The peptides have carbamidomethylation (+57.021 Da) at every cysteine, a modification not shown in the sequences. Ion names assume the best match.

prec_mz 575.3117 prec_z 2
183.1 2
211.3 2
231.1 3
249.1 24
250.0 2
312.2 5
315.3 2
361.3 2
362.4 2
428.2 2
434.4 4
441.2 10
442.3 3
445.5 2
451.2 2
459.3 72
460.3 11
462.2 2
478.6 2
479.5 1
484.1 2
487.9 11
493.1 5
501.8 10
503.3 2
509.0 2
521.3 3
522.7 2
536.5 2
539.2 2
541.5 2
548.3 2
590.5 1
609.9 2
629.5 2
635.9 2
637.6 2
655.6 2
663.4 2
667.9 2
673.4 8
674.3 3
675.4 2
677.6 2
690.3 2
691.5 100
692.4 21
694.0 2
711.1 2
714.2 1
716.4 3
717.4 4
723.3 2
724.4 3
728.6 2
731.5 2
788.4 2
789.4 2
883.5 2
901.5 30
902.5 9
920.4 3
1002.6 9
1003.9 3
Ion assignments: y2-18 231.1, y2 249.1, y4-18 441.2, y4 459.3, y4 13C 460.3, b10^2 501.8, b5 521.3, b7-18 673.4, b7 691.5, b7 13C 692.4, y7 716.4, b8 788.4, b9 901.5, b9 13C 902.5, y9 920.4, b10 1002.6
Proposed peptide: TKGFSGIPITE 99%
Error: +1.0 ppm
Intensity explained: 74%
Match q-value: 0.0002
Precursor neutral mass: 1148.609 Da

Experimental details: Sample origin: Schizosaccharomyces pombe OY26. Recorded for this sample: strain: oy26; material: whole cell lysate; extract: in-gel digest with GluC. Proteins were cut into peptides with Glu-C. Note that the data were acquired on LTQ Orbitrap Elite with CID fragmentation. Fragment masses are of low resolution, good to about 0.5 m/z.